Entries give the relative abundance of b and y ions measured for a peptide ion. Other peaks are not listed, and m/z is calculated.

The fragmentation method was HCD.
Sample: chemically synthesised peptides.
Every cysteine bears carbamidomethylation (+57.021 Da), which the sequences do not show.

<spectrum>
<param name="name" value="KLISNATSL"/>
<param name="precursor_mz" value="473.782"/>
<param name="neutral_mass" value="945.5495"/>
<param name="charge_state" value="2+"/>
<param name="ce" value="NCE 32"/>
<mz_array>132.102 219.134 242.186 320.182 355.270 442.302 556.345 627.382 728.430 815.462</mz_array>
<intensity_array>700 1000 78 56 211 78 156 311 200 156</intensity_array>
<assignment>"y1" "y2" "b2" "y3" "b3" "b4" "b5" "b6" "b7" "b8"</assignment>
</spectrum>

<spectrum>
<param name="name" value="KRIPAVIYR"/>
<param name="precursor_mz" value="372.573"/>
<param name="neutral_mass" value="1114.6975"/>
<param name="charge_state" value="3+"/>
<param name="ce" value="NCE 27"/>
<mz_array>175.119 226.137 248.174 275.671 283.692 285.203 333.227 338.182 359.716 398.287 451.266 494.309 550.335 566.377 621.372 665.446 718.425</mz_array>
<intensity_array>220 60 30 40 110 40 100 560 40 40 1000 60 430 240 120 110 20</intensity_array>
<assignment>"y1" "y3++" "b4++" "y4++" "b5++" "b2" "b6++" "y2" "y6++" "b3" "y3" "y8++" "y4" "b5" "y5" "b6" "y6"</assignment>
</spectrum>

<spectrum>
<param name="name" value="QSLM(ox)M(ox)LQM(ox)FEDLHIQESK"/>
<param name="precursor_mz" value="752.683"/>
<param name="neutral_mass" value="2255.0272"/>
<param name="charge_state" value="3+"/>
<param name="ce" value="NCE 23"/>
<mz_array>234.145 623.309 696.827 760.856 817.398 890.916 964.434</mz_array>
<intensity_array>500 250 500 750 500 1000 500</intensity_array>
<assignment>"y2" "y10++" "y11++" "y12++" "y13++" "y14++" "y15++"</assignment>
</spectrum>

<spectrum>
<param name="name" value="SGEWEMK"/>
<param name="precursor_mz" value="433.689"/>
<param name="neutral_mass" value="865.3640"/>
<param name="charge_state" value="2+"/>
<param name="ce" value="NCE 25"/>
<mz_array>145.061 147.113 274.103 278.153 361.663 390.173 407.196 460.183 589.225 593.275 720.266 722.318 779.339</mz_array>
<intensity_array>560 240 220 480 20 40 180 50 70 1000 20 650 680</intensity_array>
<assignment>"b2" "y1" "b3" "y2" "y5++" "y6++" "y3" "b4" "b5" "y4" "b6" "y5" "y6"</assignment>
</spectrum>